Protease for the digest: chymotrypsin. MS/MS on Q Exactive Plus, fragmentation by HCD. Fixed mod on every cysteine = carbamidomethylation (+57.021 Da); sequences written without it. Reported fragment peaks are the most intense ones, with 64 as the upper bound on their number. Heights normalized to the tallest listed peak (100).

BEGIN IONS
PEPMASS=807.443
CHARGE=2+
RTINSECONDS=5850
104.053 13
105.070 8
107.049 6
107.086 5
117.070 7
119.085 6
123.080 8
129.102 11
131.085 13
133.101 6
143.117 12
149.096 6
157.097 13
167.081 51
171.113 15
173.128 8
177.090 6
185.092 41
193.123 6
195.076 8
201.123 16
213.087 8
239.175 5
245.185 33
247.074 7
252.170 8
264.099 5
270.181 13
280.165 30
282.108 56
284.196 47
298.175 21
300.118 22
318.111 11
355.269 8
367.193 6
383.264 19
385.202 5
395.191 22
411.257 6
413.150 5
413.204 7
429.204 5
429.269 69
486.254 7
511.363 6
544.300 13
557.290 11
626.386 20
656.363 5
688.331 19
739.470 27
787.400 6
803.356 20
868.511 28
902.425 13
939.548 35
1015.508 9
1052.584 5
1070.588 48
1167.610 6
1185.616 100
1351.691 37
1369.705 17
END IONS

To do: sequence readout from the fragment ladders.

The precursor at m/z 807.443, charge 2+, has a neutral mass of 1612.871 Da.

y-ion ladder, read starting at the C-terminus, from H2O plus a proton (19.018):
y2 245.185: +226.167 = possibly L/I + L/I
y4 429.269: +184.084 = a mass that would fit P + S
y5 544.300: +115.031 = D
From the last y ion up to MH+: 1069.58 = a stretch that the mass alone does not identify

Take a proton (1.007) as the start and read the b series from the N-terminus:
b2 171.113: +170.106 = a mass that would fit A + V, or G + L/I
b3 284.196: +113.083 = L/I
b4 383.264: +99.068 = V
b5 511.363: +128.099 = K
b6 626.386: +115.023 = D
b7 739.470: +113.084 = L/I
b8 868.511: +129.041 = E
b9 939.548: +71.037 = A
b10 1070.588: +131.040 = M
b11 1185.616: +115.028 = D
b13 1369.705: +184.089 = a mass that would fit P + S
The last b ion falls 226.16 short of MH+ minus water, which corresponds to possibly L/I + L/I

Result: [170.106]LVKDLEAMD[184.089][226.167], incomplete where a mass is shown. Each L may be isoleucine.

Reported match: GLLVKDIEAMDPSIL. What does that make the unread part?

170.106 = GL (calculated 170.106)
184.089 = PS (calculated 184.085)
226.167 = IL (calculated 226.168)
Its calculated mass is 1612.875 Da, and the precursor gives 1612.871.

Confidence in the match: 99%
Interpreted peaks:
104.05 imm. M
143.12 a2
157.10 internal PS-CO
167.08 internal PS-H2O
171.11 b2
173.13 internal SI-CO
185.09 internal PS
201.12 internal SI
213.09 internal DP
245.19 y2
247.07 internal MD
280.17 internal PSI-H2O
282.11 internal DPS-H2O
284.20 b3
298.18 internal PSI
300.12 internal DPS
318.11 internal AMD
355.27 a4
383.26 b4
411.26 y4-H2O
413.20 internal DPSI
429.27 y4
486.25 internal KDIE
511.36 b5
544.30 y5
626.39 b6
739.47 b7
868.51 b8
939.55 b9
1052.58 b10-H2O
1070.59 b10
1167.61 b11-H2O
1185.62 b11
1351.69 b13-H2O
1369.71 b13